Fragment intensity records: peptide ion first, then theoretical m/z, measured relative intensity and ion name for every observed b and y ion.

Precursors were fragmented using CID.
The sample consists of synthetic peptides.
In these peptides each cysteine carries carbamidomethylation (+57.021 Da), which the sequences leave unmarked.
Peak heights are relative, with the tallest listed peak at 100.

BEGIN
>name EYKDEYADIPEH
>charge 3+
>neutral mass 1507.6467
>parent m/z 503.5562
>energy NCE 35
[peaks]
156.077; 3.0 = y1
191.590; 3.0 = y3²⁺
248.132; 5.0 = y4²⁺
305.645; 10.0 = y5²⁺
341.164; 17.0 = y6²⁺
382.172; 100.0 = y3
414.674; 2.0 = b6²⁺
422.695; 5.0 = y7²⁺
450.193; 6.0 = b7²⁺
487.217; 1.0 = y8²⁺
495.256; 16.0 = y4
564.248; 8.0 = b9²⁺
608.778; 3.0 = y10²⁺
610.283; 59.0 = y5
681.320; 13.0 = y6
828.341; 2.0 = b6
1014.405; 2.0 = b8
END

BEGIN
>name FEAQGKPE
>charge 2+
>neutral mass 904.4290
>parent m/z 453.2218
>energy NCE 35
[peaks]
245.113; 18.0 = y2
277.118; 68.0 = b2
315.166; 7.0 = y6²⁺
348.155; 16.0 = b3
373.208; 3.0 = y3
379.695; 2.0 = b7²⁺
430.230; 31.0 = y4
476.214; 11.0 = b4
533.235; 2.0 = b5
558.288; 15.0 = y5
629.325; 100.0 = y6
661.330; 12.0 = b6
758.383; 3.0 = b7
END

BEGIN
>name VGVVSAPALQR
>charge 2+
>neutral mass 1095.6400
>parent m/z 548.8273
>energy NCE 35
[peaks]
175.119; 8.4 = y1
256.166; 19.3 = b3
303.178; 3.6 = y2
328.198; 6.0 = y6²⁺
355.234; 15.7 = b4
371.714; 14.5 = y7²⁺
416.262; 4.8 = y3
421.248; 7.2 = y8²⁺
442.266; 10.8 = b5
470.782; 7.2 = y9²⁺
487.299; 3.6 = y4
499.293; 3.6 = y10²⁺
513.303; 41.0 = b6
584.352; 100.0 = y5
610.356; 2.4 = b7
655.389; 31.3 = y6
681.393; 3.6 = b8
742.421; 83.2 = y7
794.477; 2.4 = b9
841.489; 27.7 = y8
922.536; 3.6 = b10
940.557; 1.2 = y9
END

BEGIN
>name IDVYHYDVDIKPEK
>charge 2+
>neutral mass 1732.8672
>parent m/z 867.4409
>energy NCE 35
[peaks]
276.155; 2.0 = y2
328.187; 5.0 = b3
373.208; 52.0 = y3
501.303; 16.0 = y4
614.387; 61.0 = y5
622.320; 29.0 = y10²⁺
628.309; 23.0 = b5
703.851; 27.0 = y11²⁺
729.414; 16.0 = y6
753.385; 83.0 = y12²⁺
791.372; 28.0 = b6
794.388; 9.0 = b13²⁺
810.899; 8.0 = y13²⁺
828.483; 23.0 = y7
906.399; 27.0 = b7
943.509; 32.0 = y8
1005.468; 32.0 = b8
1106.573; 66.0 = y9
1120.495; 100.0 = b9
1233.579; 67.0 = b10
1243.632; 35.0 = y10
1361.674; 62.0 = b11
1406.695; 6.0 = y11
1587.769; 2.0 = b13
END

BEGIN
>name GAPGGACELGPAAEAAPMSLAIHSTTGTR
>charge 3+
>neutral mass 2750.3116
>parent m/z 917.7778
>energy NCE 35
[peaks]
622.315; 7.1 = y6
686.356; 14.3 = y13²⁺
757.393; 7.1 = y15²⁺
759.374; 14.3 = y7
813.356; 21.4 = b9
857.433; 14.3 = y17²⁺
870.377; 14.3 = b10
872.458; 14.3 = y8
941.478; 42.9 = y19²⁺
943.496; 7.1 = y9
969.989; 100.0 = y20²⁺
1026.531; 35.7 = y21²⁺
1091.052; 14.3 = y22²⁺
1171.067; 35.7 = y23²⁺
1206.586; 14.3 = y24²⁺
1235.097; 21.4 = y25²⁺
1263.607; 14.3 = y26²⁺
1371.705; 14.3 = y13
END

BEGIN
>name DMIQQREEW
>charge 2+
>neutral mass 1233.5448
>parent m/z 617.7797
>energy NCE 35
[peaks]
205.097; 19.0 = y1
247.075; 23.0 = b2
334.140; 4.0 = y2
360.159; 20.0 = b3
386.692; 1.0 = b6²⁺
438.204; 5.0 = y6²⁺
451.213; 3.0 = b7²⁺
463.182; 3.0 = y3
488.217; 7.0 = b4
494.746; 34.0 = y7²⁺
515.735; 27.0 = b8²⁺
560.266; 3.0 = y8²⁺
747.342; 36.0 = y5
772.377; 14.0 = b6
875.401; 58.0 = y6
901.420; 30.0 = b7
988.485; 14.0 = y7
1030.462; 100.0 = b8
END

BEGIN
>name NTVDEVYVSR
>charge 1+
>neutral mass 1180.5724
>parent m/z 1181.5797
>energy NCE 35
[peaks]
361.219; 2.0 = y3
524.283; 5.0 = y4
559.236; 2.0 = b5
623.351; 27.0 = y5
658.304; 2.0 = b6
752.394; 100.0 = y6
821.368; 2.0 = b7
867.421; 4.0 = y7
966.489; 3.0 = y8
1067.537; 3.0 = y9
END

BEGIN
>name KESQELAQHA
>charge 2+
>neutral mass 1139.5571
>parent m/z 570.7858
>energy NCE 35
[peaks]
227.114; 30.0 = y2
345.177; 18.0 = b3
355.172; 7.0 = y3
426.210; 44.0 = y4
442.217; 12.0 = y8²⁺
457.733; 10.0 = b8²⁺
473.235; 4.0 = b4
506.738; 20.0 = y9²⁺
526.262; 100.0 = b9²⁺
539.294; 59.0 = y5
602.278; 22.0 = b5
668.336; 18.0 = y6
715.362; 12.0 = b6
786.399; 15.0 = b7
796.395; 5.0 = y7
883.427; 46.0 = y8
914.458; 67.0 = b8
1012.469; 42.0 = y9
END

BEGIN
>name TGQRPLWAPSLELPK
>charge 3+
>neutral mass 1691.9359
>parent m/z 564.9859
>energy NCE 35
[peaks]
244.166; 2.0 = y2
327.190; 2.0 = b6²⁺
357.250; 2.0 = y3
392.234; 85.0 = y7²⁺
420.230; 18.0 = b7²⁺
427.753; 23.0 = y8²⁺
443.236; 4.0 = b4
455.748; 100.0 = b8²⁺
486.292; 3.0 = y4
504.275; 8.0 = b9²⁺
520.792; 5.0 = y9²⁺
540.289; 1.0 = b5
547.791; 6.0 = b10²⁺
599.376; 5.0 = y5
604.333; 2.0 = b11²⁺
625.861; 2.0 = y11²⁺
653.373; 6.0 = b6
668.854; 3.0 = b12²⁺
686.408; 8.0 = y6
703.911; 5.0 = y12²⁺
725.396; 6.0 = b13²⁺
767.941; 5.0 = y13²⁺
783.461; 99.0 = y7
796.451; 2.0 = y14²⁺
839.452; 11.0 = b7
854.498; 9.0 = y8
910.489; 42.0 = b8
END

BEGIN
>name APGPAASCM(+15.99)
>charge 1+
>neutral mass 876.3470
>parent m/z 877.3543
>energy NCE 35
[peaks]
323.171; 8.0 = b4
326.084; 10.0 = y2
394.208; 17.0 = b5
413.116; 11.0 = y3
465.246; 26.0 = b6
484.153; 9.0 = y4
552.278; 8.0 = b7
555.190; 2.0 = y5
652.243; 26.0 = y6
709.264; 100.0 = y7
712.308; 17.0 = b8
806.317; 22.0 = y8
END